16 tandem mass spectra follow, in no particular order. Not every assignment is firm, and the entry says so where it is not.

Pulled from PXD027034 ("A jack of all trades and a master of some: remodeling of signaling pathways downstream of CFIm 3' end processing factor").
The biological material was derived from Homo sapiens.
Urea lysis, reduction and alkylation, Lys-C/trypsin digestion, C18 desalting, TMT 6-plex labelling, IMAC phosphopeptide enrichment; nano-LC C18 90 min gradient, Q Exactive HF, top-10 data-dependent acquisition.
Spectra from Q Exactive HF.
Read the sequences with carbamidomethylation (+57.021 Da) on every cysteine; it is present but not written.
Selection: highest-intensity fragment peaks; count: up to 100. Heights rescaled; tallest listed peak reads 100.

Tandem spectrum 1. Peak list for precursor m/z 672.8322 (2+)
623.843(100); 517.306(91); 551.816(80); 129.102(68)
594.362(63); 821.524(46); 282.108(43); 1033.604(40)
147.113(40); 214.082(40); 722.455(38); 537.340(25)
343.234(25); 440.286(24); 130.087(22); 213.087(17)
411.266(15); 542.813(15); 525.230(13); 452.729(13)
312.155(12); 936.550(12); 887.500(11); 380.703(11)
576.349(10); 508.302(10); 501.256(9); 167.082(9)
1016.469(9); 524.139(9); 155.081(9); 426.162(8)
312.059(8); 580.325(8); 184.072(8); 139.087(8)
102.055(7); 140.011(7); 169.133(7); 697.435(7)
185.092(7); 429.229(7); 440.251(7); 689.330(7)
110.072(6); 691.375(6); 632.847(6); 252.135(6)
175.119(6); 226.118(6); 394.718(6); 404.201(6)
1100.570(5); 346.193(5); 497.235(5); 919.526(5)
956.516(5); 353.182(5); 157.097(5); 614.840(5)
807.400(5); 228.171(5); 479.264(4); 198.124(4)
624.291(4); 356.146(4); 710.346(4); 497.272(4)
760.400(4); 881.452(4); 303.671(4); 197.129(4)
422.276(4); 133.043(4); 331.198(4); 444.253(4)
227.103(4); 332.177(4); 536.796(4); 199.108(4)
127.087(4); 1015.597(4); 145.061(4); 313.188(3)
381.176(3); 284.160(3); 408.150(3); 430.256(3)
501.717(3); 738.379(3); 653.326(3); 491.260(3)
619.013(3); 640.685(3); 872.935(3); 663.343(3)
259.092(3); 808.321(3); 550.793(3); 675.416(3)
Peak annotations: y(1) +K at 147.113; y(3) +PV at 343.234; y(4) +P at 440.286; y(5) +P at 537.340; y(6) +G at 594.362; y(7) +K at 722.455; y(8) +V at 821.524; y(8)++ at 411.266; y(9) +D at 936.550; y(10) +P at 1033.604; y(10)++ at 517.306; b(2) +SG at 145.061; b(3) +S[+79.9663] at 312.059; b(5) +PD at 524.139; b(8) +VKG at 808.321; b(10)++ +PP at 501.717; y(1)-H2O at 129.102; y(1)-NH3 at 130.087; y(2)-H2O at 228.171; y(4)-H2O at 422.276; y(9)-NH3 at 919.526; y(10)-H2O at 1015.597; y(10)-H2O++ at 508.302; y(11)-H3PO4++ at 551.816; y(12)-H3PO4++ at 580.325; b(3)-H3PO4 at 214.082; b(5)-H3PO4 at 426.162; b(6)-H3PO4 at 525.230; b(7)-H3PO4 at 653.326; b(8)-H3PO4 at 710.346; b(9)-H3PO4 at 807.400; b(9)-H3PO4++ at 404.201; b(10)-H3PO4++ at 452.729; b(11)-H3PO4++ at 501.256; b(12)-H3PO4 at 1100.570; b(12)-H3PO4++ at 550.793; p-H3PO4++ at 623.843; int(GP-CO) at 127.087; int(GP) at 155.081; int(PV-CO) at 169.133; int(PD-CO) at 185.092; int(PV) at 197.129; int(PD) at 213.087; int(GPP) at 252.135; int(PDV) at 312.155; int(PDVK) at 440.251; int(PDVKG) at 497.272
Plausible peptides:
1. SGS[+79.9663]PDVKGPPPVK - 99%
Protein: DNA-binding protein SATB2 (SATB2, Q9UPW6)
Protein positions: 18-30

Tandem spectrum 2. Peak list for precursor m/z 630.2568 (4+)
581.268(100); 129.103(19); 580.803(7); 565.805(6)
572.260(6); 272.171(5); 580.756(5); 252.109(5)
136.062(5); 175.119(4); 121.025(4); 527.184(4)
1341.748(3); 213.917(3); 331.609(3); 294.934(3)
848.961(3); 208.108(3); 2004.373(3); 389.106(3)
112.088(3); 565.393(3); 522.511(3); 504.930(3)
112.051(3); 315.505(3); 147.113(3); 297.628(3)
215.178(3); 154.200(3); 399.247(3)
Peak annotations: -
Plausible peptides: no reliable match

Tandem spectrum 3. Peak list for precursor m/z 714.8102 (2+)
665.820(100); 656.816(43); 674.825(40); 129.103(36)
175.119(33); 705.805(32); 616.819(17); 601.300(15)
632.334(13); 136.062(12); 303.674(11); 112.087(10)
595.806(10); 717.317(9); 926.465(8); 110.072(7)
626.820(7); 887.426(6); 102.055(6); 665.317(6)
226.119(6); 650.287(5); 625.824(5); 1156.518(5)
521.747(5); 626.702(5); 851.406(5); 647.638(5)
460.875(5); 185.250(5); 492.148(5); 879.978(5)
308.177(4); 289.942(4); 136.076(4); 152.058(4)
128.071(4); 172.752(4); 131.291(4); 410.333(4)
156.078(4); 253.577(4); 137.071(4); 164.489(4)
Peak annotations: -
Plausible peptides: no reliable match

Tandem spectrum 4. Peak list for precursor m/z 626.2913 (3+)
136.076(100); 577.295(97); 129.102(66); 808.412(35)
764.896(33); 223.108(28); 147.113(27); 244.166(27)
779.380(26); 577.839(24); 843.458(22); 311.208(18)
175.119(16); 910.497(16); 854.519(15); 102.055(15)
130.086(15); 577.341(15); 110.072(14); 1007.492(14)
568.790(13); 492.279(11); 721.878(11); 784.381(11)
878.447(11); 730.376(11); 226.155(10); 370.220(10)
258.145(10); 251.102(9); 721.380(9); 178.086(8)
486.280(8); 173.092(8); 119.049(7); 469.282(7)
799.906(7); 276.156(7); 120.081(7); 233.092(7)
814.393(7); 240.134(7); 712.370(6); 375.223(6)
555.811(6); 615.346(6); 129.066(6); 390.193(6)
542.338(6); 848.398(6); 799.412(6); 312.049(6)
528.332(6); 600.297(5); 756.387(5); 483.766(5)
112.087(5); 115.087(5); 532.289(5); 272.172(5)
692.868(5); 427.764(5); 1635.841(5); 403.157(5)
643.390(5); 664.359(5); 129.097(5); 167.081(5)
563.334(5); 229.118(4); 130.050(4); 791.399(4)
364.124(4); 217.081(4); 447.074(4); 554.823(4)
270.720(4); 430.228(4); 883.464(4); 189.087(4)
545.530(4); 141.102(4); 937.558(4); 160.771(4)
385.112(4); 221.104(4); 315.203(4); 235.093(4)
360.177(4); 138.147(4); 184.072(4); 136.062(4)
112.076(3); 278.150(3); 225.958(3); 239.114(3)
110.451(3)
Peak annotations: y(1) +K at 147.113; y(3) +PA at 315.203; y(5) +RA at 542.338; y(8) +PSK at 854.519; y(8)++ at 427.764; b(2) +YS at 251.102; y(1)-H2O at 129.102; y(1)-NH3 at 130.086; y(9)-H3PO4 at 937.558; y(9)-H3PO4++ at 469.282; y(12)-H3PO4++ at 664.359; y(13)-H3PO4++ at 692.868; y(14)-H3PO4++ at 721.380; y(15)-H3PO4++ at 764.896; y(16)-H3PO4++ at 808.412; y(16)-H2O++ at 848.398; b(2)-H2O at 233.092; a(2) at 223.108; int(APA) at 240.134; immonium E at 102.055; immonium R-NH3 at 112.087; immonium F at 120.081; immonium Y at 136.076; y(14)-H3PO4++ 13C at 721.878
Plausible peptides:
1. YSSGGNFET[+79.9663]PSKRAPAK - 98%
Protein: Occludin (OCLN, Q16625)
Protein positions: 368-384

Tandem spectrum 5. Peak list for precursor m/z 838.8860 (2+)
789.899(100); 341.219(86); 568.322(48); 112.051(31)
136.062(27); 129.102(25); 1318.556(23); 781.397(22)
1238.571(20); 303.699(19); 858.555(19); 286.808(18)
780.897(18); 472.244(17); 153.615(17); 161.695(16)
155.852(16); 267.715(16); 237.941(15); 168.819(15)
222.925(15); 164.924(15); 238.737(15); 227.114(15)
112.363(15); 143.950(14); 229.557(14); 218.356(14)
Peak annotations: -
Plausible peptides: no peptide assigned

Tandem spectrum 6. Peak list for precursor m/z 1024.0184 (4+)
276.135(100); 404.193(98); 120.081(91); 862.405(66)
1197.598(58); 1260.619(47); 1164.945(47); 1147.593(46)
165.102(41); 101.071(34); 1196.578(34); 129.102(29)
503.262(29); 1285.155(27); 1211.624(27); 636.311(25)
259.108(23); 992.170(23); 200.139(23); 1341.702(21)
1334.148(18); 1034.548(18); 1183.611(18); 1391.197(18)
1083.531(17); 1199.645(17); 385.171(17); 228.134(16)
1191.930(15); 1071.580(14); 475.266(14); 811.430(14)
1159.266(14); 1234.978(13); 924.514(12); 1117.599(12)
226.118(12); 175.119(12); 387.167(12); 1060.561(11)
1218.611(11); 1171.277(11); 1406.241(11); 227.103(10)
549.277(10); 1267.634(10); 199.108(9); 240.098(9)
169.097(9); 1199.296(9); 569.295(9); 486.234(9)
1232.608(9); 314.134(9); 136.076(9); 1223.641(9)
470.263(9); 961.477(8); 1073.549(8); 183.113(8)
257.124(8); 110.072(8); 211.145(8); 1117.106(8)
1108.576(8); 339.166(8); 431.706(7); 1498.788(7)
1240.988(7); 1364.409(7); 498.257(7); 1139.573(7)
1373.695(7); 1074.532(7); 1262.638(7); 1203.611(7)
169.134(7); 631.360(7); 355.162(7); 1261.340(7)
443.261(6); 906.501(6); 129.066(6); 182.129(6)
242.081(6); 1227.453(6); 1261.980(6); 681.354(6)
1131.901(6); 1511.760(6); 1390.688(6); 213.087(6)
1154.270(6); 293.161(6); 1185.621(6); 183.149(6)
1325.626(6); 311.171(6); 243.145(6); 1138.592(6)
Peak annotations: y(1) +R at 175.119; y(4) +PNY at 549.277; y(5) +S at 636.311; y(7) +PE at 862.405; y(7)++ at 431.706; y(8) +V at 961.477; y(11) +PTT at 1260.619; y(12) +L at 1373.695; y(19)++ at 1083.531; y(21)++ +PE at 1196.578; y(24)++ +FGA at 1334.148; y(25)++ +L at 1390.688; y(27)++ +NK at 1511.760; y(33)+++ at 1197.598; b(2) +FQ at 276.135; b(3) +Q at 404.193; b(4) +V at 503.262; y(19)-H3PO4++ at 1034.548; y(19)-H2O++ at 1074.532; y(21)-H3PO4++ at 1147.593; y(23)-H3PO4++ at 1211.624; y(24)-H3PO4++ at 1285.155; y(24)-NH3++ at 1325.626; y(25)-H3PO4++ at 1341.702; b(2)-NH3 at 259.108; b(3)-NH3 at 387.167; b(4)-NH3 at 486.234; a(4) at 475.266; int(GA) at 129.066; int(AP) at 169.097; int(LP-CO) at 183.149; int(PT) at 199.108; int(QV-CO) at 200.139; int(LP) at 211.145; int(GAP) at 226.118; int(PE) at 227.103; int(QV) at 228.134; int(NK) at 243.145; int(QQ) at 257.124; int(PTD) at 314.134; int(GAPE) at 355.162; int(PTDA) at 385.171; int(PTDAL) at 498.257; int(PTDALA) at 569.295; immonium Q at 101.071; immonium F at 120.081; immonium Y at 136.076; y(25)++ 13C at 1391.197
Plausible peptides:
1. FQQVPTDALANKLFGAPEPS[+79.9663]TIARSLPTTVPESPNYR - 35%
2. FQQVPTDALANKLFGAPEPSTIARS[+79.9663]LPTTVPESPNYR - 30%
3. FQQVPTDALANKLFGAPEPST[+79.9663]IARSLPTTVPESPNYR - 30%
Protein: La-related protein 1 (LARP1, Q6PKG0)
Protein positions: 742-778

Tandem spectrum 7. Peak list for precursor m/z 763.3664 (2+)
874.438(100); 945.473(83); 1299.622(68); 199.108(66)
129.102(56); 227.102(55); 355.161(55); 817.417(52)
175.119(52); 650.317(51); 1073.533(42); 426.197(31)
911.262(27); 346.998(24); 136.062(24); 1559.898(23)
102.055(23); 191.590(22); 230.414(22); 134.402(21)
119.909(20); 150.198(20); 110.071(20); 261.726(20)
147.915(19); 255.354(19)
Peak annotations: -
Plausible peptides: unassigned

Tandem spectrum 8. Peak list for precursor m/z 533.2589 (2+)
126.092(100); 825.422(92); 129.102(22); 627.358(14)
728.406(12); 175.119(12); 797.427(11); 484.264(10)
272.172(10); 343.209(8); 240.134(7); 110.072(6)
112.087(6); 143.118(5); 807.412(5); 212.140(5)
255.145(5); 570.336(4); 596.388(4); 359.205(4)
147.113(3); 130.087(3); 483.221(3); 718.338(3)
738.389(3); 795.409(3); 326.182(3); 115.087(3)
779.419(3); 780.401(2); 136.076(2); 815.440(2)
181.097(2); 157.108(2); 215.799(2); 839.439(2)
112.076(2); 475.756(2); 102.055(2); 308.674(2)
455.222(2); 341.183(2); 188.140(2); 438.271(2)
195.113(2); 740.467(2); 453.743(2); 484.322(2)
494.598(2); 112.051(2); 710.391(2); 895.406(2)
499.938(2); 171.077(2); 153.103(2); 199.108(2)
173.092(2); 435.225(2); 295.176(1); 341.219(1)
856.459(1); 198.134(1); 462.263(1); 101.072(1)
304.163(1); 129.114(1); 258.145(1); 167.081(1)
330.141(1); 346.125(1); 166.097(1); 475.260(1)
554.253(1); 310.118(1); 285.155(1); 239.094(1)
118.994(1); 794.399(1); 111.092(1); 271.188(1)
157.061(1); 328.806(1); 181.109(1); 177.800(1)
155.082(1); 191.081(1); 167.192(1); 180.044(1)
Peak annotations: -
Plausible peptides: no confident match

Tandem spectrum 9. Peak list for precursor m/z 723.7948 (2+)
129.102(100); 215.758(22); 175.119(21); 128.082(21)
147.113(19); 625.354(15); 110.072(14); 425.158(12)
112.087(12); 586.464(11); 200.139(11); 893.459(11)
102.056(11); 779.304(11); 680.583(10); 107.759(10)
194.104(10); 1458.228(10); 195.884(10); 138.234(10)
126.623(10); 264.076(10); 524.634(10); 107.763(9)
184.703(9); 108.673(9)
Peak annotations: -
Plausible peptides: no confident match

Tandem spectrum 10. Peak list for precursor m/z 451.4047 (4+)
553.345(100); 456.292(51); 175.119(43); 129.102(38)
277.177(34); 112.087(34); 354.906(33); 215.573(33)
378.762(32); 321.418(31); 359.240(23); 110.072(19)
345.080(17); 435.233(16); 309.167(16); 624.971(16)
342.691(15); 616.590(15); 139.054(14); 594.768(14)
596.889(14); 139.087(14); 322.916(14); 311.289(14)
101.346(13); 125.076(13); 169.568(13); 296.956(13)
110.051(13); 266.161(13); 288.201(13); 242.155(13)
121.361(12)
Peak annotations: -
Plausible peptides: no peptide assigned

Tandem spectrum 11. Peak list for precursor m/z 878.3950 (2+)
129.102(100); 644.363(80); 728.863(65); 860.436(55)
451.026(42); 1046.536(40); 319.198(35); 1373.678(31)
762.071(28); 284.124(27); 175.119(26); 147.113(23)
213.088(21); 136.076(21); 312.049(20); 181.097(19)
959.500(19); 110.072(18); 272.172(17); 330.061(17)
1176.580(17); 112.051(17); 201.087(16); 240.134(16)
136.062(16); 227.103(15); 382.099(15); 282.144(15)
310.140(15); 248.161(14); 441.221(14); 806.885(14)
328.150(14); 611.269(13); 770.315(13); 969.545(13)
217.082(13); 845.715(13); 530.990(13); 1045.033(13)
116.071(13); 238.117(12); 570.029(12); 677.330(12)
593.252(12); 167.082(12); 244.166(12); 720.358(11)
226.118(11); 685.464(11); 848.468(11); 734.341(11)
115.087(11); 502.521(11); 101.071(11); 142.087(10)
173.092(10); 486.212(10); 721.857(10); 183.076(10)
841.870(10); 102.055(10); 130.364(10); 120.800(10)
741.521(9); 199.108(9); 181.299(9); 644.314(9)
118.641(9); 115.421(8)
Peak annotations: -
Plausible peptides: unassigned

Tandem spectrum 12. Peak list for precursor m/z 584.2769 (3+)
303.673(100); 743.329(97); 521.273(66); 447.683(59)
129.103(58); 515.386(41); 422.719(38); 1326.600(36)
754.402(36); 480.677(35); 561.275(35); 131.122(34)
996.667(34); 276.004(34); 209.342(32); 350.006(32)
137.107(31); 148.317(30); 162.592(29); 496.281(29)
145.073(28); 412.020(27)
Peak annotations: -
Plausible peptides: no confident match

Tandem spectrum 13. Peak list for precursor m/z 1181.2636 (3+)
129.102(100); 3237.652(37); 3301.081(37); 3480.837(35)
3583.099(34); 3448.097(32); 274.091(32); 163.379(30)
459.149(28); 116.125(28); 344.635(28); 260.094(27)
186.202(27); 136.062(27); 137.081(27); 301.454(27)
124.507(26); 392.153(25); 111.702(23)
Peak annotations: -
Plausible peptides: none found

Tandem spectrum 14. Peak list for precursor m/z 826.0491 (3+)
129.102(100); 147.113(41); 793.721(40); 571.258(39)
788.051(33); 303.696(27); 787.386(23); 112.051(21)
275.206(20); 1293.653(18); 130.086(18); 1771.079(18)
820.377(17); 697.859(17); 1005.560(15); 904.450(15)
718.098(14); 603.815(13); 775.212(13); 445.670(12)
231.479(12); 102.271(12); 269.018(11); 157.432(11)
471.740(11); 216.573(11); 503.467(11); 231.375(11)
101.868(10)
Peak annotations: -
Plausible peptides: unknown

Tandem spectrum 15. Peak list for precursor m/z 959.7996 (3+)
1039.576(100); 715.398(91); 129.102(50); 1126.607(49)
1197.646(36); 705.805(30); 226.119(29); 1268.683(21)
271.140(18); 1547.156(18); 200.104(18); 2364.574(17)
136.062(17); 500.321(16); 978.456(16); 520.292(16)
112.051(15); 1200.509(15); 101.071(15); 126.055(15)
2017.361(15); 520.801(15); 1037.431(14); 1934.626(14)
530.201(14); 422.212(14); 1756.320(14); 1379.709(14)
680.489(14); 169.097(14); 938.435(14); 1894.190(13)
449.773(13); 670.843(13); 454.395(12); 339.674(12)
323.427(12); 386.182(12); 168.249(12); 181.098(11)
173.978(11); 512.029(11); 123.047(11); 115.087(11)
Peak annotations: -
Plausible peptides: unassigned

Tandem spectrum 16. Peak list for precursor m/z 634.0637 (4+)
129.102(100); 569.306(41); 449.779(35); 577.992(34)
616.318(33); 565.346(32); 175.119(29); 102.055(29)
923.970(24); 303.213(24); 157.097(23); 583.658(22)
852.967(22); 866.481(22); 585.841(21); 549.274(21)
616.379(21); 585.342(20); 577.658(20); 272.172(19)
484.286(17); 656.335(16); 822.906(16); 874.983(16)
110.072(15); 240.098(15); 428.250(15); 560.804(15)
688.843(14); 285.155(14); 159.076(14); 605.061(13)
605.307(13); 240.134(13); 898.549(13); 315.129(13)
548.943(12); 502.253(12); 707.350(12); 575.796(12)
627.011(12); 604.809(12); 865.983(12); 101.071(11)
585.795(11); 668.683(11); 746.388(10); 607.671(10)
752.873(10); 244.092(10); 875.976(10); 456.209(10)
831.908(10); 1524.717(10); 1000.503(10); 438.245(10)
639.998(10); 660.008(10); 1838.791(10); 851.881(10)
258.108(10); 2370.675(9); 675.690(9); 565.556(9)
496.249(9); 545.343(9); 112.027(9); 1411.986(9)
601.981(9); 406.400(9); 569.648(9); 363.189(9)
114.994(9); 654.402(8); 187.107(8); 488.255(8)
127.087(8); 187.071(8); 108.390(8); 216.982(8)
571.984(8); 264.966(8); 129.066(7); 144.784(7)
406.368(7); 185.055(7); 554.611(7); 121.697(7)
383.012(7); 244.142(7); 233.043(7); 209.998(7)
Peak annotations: -
Plausible peptides: not identified